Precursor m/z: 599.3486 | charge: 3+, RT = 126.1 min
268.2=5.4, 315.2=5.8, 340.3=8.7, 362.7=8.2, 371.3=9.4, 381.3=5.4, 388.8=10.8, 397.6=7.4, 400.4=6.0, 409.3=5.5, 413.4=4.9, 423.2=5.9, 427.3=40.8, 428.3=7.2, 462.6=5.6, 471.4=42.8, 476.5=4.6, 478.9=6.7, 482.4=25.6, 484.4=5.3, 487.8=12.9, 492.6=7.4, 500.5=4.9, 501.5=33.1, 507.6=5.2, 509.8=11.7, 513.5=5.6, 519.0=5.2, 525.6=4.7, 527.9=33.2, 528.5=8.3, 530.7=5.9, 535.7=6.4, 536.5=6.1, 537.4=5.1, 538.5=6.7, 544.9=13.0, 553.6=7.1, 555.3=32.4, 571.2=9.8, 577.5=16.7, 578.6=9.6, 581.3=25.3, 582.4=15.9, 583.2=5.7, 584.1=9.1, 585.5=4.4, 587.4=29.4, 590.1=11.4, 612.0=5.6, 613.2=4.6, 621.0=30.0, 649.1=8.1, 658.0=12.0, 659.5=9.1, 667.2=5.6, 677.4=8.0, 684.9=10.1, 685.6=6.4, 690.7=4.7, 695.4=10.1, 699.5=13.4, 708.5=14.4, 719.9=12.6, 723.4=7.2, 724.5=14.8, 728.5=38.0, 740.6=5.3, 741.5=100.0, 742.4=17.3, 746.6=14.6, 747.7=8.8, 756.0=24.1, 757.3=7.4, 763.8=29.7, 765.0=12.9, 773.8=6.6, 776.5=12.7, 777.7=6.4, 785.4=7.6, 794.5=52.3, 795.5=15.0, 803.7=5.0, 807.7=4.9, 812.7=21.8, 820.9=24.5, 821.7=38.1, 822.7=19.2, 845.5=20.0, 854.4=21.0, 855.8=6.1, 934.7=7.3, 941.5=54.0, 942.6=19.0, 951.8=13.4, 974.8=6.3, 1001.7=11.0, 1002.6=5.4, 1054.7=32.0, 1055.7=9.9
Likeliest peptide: SIR[Label:13C(6)15N(4)]YESVENLLTLIK[Label:13C(6)15N(2)]
ID confidence: 99%
Competing matches: nothing close
Modifications: a heavy SILAC label on R3 and a heavy SILAC label on K15
Chemical formula: C68[13C]12H136N14[15N]6O25
Calculated monoisotopic mass: 1795.0210 Da
Precursor mass error: +1.6 ppm
Protein match: Glutamyl-tRNA(Gln) amidotransferase subunit A (gatA, A6QIC8)
Location: 2-16
Protein's organism: Staphylococcus aureus
Fragment ions: 821.7 (b14++), 482.4 (y4), 812.7 (b14-H2O++), 845.5 (b7), 577.5 (y5-H2O), 746.6 (b6), 708.5 (y6 or b12++), 951.8 (y8), 544.9 (b9++), 487.8 (b8++), 658.0 (b11++), 659.5 (b5), 747.7 (b6 iso1), 649.1 (b11-H2O++), 974.8 (b8), 381.3 (y3), 268.2 (y2), 690.7 (y6-H2O), 476.5 (y8++)

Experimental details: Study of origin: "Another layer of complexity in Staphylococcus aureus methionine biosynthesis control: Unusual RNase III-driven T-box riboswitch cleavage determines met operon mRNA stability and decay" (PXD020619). Species of origin: Staphylococcus aureus subsp. aureus str. Newman. Peptides were produced with trypsin as the protease. The fragments were produced by CID. The fragment scans are low resolution (about ±0.5 m/z).